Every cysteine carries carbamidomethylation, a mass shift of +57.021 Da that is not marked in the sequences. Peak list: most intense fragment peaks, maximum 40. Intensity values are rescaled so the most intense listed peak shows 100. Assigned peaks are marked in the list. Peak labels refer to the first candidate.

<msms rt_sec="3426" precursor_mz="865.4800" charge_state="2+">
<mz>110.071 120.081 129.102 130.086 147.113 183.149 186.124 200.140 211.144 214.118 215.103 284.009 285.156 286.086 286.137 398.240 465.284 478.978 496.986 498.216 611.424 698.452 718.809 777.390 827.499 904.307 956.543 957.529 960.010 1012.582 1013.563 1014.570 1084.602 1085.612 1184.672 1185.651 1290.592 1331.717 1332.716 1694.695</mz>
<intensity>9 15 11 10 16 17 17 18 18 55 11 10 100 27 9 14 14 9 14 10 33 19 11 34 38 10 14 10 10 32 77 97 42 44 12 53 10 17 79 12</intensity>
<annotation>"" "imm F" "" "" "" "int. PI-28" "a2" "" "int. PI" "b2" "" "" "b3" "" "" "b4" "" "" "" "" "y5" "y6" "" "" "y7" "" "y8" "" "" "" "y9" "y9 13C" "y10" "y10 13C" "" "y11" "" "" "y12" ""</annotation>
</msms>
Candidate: NVAIFTAGQ[Deamidated]ESPIILR [0.99]
PTMs: deamidation on Q9; Monoisotopic mass: 1728.9410 Da; From protein: E3 ubiquitin-protein ligase UBR5 (UBR5, O95071); Position in protein: 798-813; Neutral mass: 1728.945 Da

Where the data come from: The sample originates from Homo sapiens. For digestion, trypsin was used. The experiment used HCD for fragmentation.